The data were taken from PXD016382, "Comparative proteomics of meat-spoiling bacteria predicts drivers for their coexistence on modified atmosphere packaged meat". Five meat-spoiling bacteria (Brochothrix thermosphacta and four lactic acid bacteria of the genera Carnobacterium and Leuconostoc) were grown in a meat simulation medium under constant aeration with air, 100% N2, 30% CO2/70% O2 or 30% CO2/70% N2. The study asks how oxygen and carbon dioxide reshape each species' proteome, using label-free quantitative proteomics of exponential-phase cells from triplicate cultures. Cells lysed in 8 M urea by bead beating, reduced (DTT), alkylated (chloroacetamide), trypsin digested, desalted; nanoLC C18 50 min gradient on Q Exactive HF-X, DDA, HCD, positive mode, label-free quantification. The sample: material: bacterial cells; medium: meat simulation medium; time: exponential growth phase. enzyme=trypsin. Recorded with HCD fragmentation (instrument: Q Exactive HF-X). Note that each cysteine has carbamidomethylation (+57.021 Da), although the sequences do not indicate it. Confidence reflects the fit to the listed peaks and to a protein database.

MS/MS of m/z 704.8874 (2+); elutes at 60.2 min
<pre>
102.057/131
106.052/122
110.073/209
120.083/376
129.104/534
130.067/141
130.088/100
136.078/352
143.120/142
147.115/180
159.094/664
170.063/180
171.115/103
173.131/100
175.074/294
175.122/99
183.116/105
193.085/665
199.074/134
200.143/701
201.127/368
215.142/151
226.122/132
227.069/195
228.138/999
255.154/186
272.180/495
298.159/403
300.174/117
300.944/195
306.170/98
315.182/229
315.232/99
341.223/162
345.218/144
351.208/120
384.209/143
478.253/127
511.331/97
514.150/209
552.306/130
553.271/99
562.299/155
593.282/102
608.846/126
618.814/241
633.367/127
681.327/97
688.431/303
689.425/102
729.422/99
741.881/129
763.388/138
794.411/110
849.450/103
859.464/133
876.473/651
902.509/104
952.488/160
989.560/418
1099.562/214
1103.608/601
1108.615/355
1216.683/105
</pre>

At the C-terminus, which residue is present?
S = serine.

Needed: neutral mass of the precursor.
Taking the proton mass 1.00728 off the m/z and then multiplying by 2 gives 1407.760 Da.

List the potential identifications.
WKYDLGLINLSS, probability 99%

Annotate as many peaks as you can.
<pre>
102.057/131 ?
106.052/122 y1
110.073/209 ?
120.083/376 ?
129.104/534 ?
130.067/141 ?
130.088/100 ?
136.078/352 imm. Y
143.120/142 ?
147.115/180 ?
159.094/664 imm. W
170.063/180 ?
171.115/103 ?
173.131/100 ?
175.074/294 y2-18
175.122/99 ?
183.116/105 ?
193.085/665 y2
199.074/134 ?
200.143/701 ?
201.127/368 ?
215.142/151 ?
226.122/132 ?
227.069/195 ?
228.138/999 ?
255.154/186 ?
272.180/495 ?
298.159/403 b2-17
300.174/117 ?
300.944/195 ?
306.170/98 y3
315.182/229 b2
315.232/99 ?
341.223/162 LIN internal
345.218/144 ?
351.208/120 ?
384.209/143 ?
478.253/127 b3
511.331/97 ?
514.150/209 ?
552.306/130 b9^2+
553.271/99 ?
562.299/155 ?
593.282/102 b4
608.846/126 b10^2+
618.814/241 ?
633.367/127 ?
681.327/97 ?
688.431/303 ?
689.425/102 ?
729.422/99 ?
741.881/129 ?
763.388/138 b6
794.411/110 ?
849.450/103 ?
859.464/133 ?
876.473/651 b7
902.509/104 ?
952.488/160 ?
989.560/418 b8
1099.562/214 ?
1103.608/601 b9
1108.615/355 ?
1216.683/105 b10
</pre>

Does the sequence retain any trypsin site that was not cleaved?
Uncut after K2; total 1.

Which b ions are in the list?
b2, b3, b4, b6, b7, b8, b9 and b10.

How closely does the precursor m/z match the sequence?
That is an error of +14.5 ppm, since the calculated m/z is 704.8772.

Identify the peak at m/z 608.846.
That's b10^2+ at m/z 608.846, in other words the first 10 residues (WKYDLGLINL), charge 2+.